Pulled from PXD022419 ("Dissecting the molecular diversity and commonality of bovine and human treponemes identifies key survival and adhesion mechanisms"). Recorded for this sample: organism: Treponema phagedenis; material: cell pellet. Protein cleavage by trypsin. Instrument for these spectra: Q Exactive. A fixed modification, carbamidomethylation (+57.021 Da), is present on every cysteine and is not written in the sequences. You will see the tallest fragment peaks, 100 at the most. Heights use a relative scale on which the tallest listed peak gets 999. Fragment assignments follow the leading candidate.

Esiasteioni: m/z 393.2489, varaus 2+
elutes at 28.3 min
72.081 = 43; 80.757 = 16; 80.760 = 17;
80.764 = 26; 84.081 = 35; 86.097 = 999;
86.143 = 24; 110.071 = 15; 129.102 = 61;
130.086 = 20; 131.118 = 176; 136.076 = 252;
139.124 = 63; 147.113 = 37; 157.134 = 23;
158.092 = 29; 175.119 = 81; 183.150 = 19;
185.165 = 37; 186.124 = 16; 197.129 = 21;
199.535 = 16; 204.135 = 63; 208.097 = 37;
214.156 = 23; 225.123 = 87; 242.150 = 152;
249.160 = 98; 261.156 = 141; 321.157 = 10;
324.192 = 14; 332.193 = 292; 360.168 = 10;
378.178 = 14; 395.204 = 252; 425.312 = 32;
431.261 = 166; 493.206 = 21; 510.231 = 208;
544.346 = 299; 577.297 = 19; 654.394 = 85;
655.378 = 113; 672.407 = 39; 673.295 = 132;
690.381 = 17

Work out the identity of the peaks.
147.113 y1, 204.135 y2, 261.156 y3, 332.193 y4, 431.261 y5, 544.346 y6, 672.407 y7, 242.150 b2, 129.102 y1-H2O, 130.086 y1-NH3, 186.124 y2-H2O, 655.378 y7-NH3, 225.123 b2-NH3, 214.156 a2, 72.081 immonium V, 84.081 immonium K-NH3, 86.097 immonium L/I

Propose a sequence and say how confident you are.
LQIVAGGK
Confidence: confident, 99%